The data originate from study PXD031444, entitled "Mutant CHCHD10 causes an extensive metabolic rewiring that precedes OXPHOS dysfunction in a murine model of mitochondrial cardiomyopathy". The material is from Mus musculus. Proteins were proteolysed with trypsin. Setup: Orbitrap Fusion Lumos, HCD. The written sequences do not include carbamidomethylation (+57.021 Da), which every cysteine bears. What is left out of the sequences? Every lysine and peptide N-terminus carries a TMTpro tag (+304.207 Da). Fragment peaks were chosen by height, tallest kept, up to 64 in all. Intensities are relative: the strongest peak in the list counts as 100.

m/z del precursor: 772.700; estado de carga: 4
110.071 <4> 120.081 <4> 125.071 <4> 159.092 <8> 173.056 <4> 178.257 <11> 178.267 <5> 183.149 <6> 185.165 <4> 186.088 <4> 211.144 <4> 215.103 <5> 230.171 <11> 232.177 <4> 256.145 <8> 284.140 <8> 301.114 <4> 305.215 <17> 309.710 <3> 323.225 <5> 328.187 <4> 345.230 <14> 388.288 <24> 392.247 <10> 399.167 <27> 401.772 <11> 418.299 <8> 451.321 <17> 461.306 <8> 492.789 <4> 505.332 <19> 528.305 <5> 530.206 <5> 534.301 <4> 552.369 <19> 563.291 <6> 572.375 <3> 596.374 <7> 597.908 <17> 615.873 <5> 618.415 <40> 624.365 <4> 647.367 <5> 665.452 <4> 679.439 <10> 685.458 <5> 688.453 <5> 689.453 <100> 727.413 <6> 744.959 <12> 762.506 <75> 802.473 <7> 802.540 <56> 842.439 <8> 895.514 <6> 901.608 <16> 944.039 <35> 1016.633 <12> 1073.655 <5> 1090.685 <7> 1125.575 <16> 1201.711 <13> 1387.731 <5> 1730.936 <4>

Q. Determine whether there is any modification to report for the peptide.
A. No, none to report.

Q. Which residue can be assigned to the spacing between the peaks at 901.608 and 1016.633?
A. For a gap of 115.025, the match is aspartate (D), with residue mass 115.027.

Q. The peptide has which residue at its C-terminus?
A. K = lysine.

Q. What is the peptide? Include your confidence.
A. SILALVDGQPWDMYKPLTK 99%

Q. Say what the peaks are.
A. 451.321 [y1], 552.369 [y2], 665.452 [y3], 762.506 [y4], 597.908 [y5^2], 679.439 [y6^2], 744.959 [y7^2], 802.473 [y8^2], 895.514 [y9^2], 944.039 [y10^2], 392.247 [b1], 505.332 [b2], 618.415 [b3], 689.453 [b4], 802.540 [b5], 901.608 [b6], 1016.633 [b7], 1073.655 [b8], 1201.711 [b9], 173.056 [internal DG], 183.149 [internal PL-28], 186.088 [internal GQ], 211.144 [internal PL], 215.103 [internal VD], 256.145 [internal PW-28], 284.140 [internal PW], 301.114 [internal DGQ], 328.187 [internal LVD], 399.167 [internal PWD], 530.206 [internal PWDM], 596.374 [internal YK], 727.413 [internal MYK], 842.439 [internal DMYK], 1125.575 [internal PWDMYK], 159.092 [Imm-W], 305.215 [whole tag]

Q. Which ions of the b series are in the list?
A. b1, b2, b3, b4, b5, b6, b7, b8 and b9.